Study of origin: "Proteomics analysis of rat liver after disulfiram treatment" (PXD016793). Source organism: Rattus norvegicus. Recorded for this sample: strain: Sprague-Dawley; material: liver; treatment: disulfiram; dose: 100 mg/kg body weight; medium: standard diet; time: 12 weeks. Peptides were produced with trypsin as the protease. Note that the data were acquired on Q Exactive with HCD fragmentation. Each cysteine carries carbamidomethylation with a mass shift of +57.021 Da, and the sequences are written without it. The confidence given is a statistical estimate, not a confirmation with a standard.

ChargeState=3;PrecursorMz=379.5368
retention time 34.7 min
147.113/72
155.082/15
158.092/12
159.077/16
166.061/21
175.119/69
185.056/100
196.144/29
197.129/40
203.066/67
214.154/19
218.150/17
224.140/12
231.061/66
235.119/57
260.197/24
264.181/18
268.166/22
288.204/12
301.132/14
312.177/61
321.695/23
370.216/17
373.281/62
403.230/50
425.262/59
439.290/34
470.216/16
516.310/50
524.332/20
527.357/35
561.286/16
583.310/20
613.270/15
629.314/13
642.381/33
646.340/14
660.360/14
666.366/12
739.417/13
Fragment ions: 158.092 = y1-NH3; 175.119 = y1; 235.119 = b2; 312.177 = y2; 370.216 = y6++; 425.262 = y3; 524.332 = y4; 613.270 = b5; 739.417 = y6
Leading candidate: PHYSQVIHR
Conf.: 0.99
Could also be: none
Theoretical neutral mass: 1135.5887 Da
Error: -0.1 ppm
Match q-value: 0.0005
Precursor neutral mass: 1135.589 Da
Stretches of unproven order: P1-H2, S4-Q5